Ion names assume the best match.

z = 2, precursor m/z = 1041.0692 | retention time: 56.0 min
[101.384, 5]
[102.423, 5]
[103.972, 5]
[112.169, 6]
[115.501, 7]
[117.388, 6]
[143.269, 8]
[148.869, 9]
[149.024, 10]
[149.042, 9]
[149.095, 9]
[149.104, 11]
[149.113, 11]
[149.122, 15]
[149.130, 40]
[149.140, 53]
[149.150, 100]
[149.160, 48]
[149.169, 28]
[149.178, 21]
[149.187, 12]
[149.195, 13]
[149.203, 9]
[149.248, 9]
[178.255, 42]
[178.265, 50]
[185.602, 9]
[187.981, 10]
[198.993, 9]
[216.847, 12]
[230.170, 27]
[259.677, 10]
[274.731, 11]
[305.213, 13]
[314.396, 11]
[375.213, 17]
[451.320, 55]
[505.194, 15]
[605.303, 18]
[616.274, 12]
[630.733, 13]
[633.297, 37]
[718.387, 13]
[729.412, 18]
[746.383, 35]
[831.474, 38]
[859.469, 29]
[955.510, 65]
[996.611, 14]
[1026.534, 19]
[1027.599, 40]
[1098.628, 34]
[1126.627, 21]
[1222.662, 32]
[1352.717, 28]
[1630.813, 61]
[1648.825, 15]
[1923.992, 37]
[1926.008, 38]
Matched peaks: y1 +K[TMTpro] = 451.320, y3 +YD = 729.412, y5 +PE = 955.510, y6 +A = 1026.534, y8 +PV = 1222.662, b3 +FAR = 375.213, b5 +EE = 633.297, b6 +I = 746.383, b7 +I = 859.469, b10 +PVA = 1126.627, b12 +PE = 1352.717, b14 +YD = 1630.813, b5-NH3 = 616.274, a5 = 605.303, a6 = 718.387, a7 = 831.474, a10 = 1098.628, internal PEYD = 505.194, cleaved tag = 305.213
Assignment: FAREEIIPVAPEYDK[TMTpro]
Confidence in the match: 0.99
Modifications: a TMTpro tag on K15 | Precursor mass error: +3.5 ppm | Protein match: Medium-chain specific acyl-CoA dehydrogenase, mitochondrial (Acadm, P45952) | Order taken from the database: F1-R3, P8-V9, P11-E12, Y13-D14

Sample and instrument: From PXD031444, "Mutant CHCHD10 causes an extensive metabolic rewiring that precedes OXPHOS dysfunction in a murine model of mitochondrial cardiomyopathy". The sample derives from Mus musculus. Conditions of this sample: material: heart. The digest was prepared with trypsin. Instrument used: Orbitrap Fusion Lumos. Fragmentation used: HCD.